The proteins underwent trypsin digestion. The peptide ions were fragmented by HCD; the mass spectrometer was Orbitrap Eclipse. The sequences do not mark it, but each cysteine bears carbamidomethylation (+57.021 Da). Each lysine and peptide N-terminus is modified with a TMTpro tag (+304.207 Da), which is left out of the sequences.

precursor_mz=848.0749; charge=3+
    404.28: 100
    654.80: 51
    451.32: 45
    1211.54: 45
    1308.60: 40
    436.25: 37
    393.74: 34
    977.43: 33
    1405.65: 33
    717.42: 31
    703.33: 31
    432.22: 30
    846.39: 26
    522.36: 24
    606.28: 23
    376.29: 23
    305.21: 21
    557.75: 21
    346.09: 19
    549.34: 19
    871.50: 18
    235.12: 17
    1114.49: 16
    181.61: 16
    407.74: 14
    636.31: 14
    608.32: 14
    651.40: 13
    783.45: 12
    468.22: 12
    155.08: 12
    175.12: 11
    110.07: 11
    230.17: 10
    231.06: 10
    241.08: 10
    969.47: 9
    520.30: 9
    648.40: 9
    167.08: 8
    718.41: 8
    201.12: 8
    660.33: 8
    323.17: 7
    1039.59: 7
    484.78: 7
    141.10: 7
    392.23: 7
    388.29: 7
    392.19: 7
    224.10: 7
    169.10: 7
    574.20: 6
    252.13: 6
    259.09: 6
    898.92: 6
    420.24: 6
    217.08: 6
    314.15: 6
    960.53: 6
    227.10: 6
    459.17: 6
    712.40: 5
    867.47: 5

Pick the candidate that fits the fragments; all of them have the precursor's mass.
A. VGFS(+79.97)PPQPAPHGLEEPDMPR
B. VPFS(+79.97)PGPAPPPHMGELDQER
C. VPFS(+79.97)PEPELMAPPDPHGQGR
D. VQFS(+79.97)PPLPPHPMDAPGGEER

VPFS(+79.97)PGPAPPPHMGELDQER, choice B.

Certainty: 0.99
Fragment assignments:
- b1, 404.28
- y11++, 654.80
- y10, 1211.54
- y11, 1308.60
- y8, 977.43
- y12, 1405.65
- b4-H3PO4, 717.42
- y12++, 703.33
- y3, 432.22
- y7, 846.39
- y10++, 606.28
- a1, 376.29
- intact tag, 305.21
- y9++, 557.75
- b6-H3PO4, 871.50
- internal PH, 235.12
- y9, 1114.49
- internal PG, 155.08
- y1, 175.12
- imm(H), 110.07
- b6, 969.47
- b3, 648.40
- y5, 660.33
- internal PGPA, 323.17
- b8-H3PO4, 1039.59
- internal PA-CO, 141.10
- internal PA, 169.10
- internal PGP, 252.13
- y17-H3PO4++, 898.92